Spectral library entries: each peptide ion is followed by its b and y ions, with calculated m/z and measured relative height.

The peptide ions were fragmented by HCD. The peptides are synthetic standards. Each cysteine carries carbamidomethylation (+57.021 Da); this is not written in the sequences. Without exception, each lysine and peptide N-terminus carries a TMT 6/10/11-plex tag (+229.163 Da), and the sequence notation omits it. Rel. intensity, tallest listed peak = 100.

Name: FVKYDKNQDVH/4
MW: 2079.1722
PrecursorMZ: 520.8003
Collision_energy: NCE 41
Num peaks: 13
156.077 100 y1
255.145 20 y2
370.172 1 y3
377.239 9 b1
417.286 13 b3(2+)
476.307 4 b2
490.309 8 b6(3+)
498.818 3 b4(2+)
528.324 11 b7(3+)
556.331 19 b5(2+)
571.010 6 b8(3+)
609.352 75 b9(3+)
642.375 2 b10(3+)

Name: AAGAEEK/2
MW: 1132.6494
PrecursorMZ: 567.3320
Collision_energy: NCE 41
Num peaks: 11
301.207 98 b1
372.244 38 b2
376.276 100 y1
429.266 19 b3
500.303 41 b4
505.318 44 y2
629.346 56 b5
634.361 22 y3
758.388 48 b6
762.419 48 y5
833.457 52 y6

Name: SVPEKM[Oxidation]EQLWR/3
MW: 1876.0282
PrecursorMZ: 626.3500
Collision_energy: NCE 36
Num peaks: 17
175.119 100 y1
317.202 71 b1
361.198 16 y2
416.271 96 b2
474.282 9 y3
500.316 38 b5(2+)
573.833 11 b6(2+)
602.341 36 y4
618.342 7 y7(2+)
638.355 20 b7(2+)
642.366 24 b4
702.384 27 b8(2+)
731.383 31 y5
758.926 18 b9(2+)
780.924 4 y10(2+)
851.966 11 b10(2+)
878.419 2 y6

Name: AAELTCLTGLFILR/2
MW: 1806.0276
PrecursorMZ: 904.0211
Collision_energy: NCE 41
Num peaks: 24
175.119 89 y1
288.203 13 y2
301.207 77 b1
372.244 52 b2
401.287 9 y3
501.287 100 b3
548.355 10 y4
614.371 43 b4
661.440 4 y5
715.419 37 b5
718.461 15 y6
819.509 12 y7
875.449 39 b6
932.593 10 y8
988.534 14 b7
1089.581 8 b8
1092.623 13 y9
1146.603 22 b9
1193.671 15 y10
1259.687 8 b10
1306.755 16 y11
1406.755 3 b11
1435.798 8 y12
1506.835 11 y13

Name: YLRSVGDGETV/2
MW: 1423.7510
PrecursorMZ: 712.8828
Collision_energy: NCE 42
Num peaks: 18
118.086 12 y1
219.134 30 y2
393.234 29 b1
424.763 3 b5(2+)
453.274 5 b6(2+)
506.318 18 b2
510.787 100 b7(2+)
539.298 11 b8(2+)
603.819 23 b9(2+)
654.343 6 b10(2+)
662.419 4 b3
749.451 2 b4
905.541 3 b6
919.448 3 y9
1020.568 12 b7
1032.532 3 y10
1077.589 3 b8
1206.632 4 b9

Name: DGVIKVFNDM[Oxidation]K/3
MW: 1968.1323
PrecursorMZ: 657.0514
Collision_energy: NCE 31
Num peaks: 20
345.197 23 b1
376.276 11 y1
402.219 4 b2
486.318 29 b5(2+)
501.287 12 b3
523.311 31 y2
535.852 42 b6(2+)
609.387 38 b7(2+)
614.371 7 b4
638.338 9 y3
666.408 21 b8(2+)
678.391 8 y7(2+)
723.922 100 b9(2+)
734.934 7 y8(2+)
752.381 10 y4
784.468 3 y9(2+)
797.439 4 b10(2+)
812.978 12 y10(2+)
971.629 3 b5
998.518 4 y6

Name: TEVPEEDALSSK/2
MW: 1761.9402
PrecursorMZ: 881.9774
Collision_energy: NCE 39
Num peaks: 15
331.218 20 b1
376.276 14 y1
460.260 100 b2
463.308 15 y2
550.340 18 y3
559.329 28 b3
663.424 6 y4
734.461 11 y5
785.424 2 b5
849.488 3 y6
914.467 1 b6
978.531 2 y7
1029.494 5 b7
1100.531 2 b8
1204.626 7 y9

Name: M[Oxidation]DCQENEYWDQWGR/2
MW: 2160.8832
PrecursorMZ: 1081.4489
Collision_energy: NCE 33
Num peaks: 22
175.119 14 y1
232.140 10 y2
377.206 7 b1
418.220 10 y3
492.233 10 b2
546.278 100 y4
652.263 2 b3
661.305 11 y5
780.322 4 b4
847.385 9 y6
909.364 4 b5
1010.448 16 y7
1023.407 3 b6
1139.490 4 y8
1152.450 4 b7
1253.533 10 y9
1315.513 2 b8
1382.576 5 y10
1510.635 2 y11
1616.620 3 b10
1670.665 8 y12
1785.692 3 y13

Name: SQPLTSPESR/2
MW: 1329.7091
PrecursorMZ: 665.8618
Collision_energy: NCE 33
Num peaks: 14
175.119 31 y1
262.151 100 y2
317.202 36 b1
445.261 74 b2
488.246 16 y4
575.278 15 y5
655.398 27 b4
676.326 9 y6
756.445 22 b5
843.477 41 b6
886.463 95 y8
1014.521 20 y9
1069.573 51 b8
1156.605 12 b9

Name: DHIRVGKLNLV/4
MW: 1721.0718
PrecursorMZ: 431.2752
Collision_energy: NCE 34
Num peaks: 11
118.086 7 y1
231.170 2 y2
241.632 1 b2(2+)
345.197 8 b1
376.224 2 b4(2+)
422.268 15 b7(3+)
459.968 17 y10(3+)
482.256 4 b2
497.977 100 b9(3+)
535.672 5 b10(3+)
746.462 3 b9(2+)

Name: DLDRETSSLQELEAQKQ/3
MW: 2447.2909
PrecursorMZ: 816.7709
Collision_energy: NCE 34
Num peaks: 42
147.076 10 y1
316.700 2 y3(2+)
345.197 26 b1
352.219 1 y4(2+)
365.208 10 b4(2+)
429.730 8 b5(2+)
480.253 4 b6(2+)
504.334 53 y2
523.769 6 b7(2+)
567.285 22 b8(2+)
573.308 34 b3
623.827 20 b9(2+)
632.393 30 y3
687.857 58 b10(2+)
703.430 64 y4
729.409 2 b4
752.378 100 b11(2+)
795.930 2 y12(2+)
808.920 34 b12(2+)
832.473 46 y5
858.452 3 b5
860.452 3 y13(2+)
873.441 41 b13(2+)
908.960 13 b14(2+)
938.502 11 y14(2+)
945.557 21 y6
959.500 3 b6
972.989 7 b15(2+)
1046.532 1 b7
1052.558 7 y16(2+)
1074.599 16 y7
1133.564 3 b8
1151.618 2 b16(2+)
1202.658 5 y8
1246.648 5 b9
1374.706 4 b10
1489.806 1 y11
1503.749 4 b11
1590.854 2 y12
1616.833 2 b12
1745.875 4 b13
1944.971 2 b15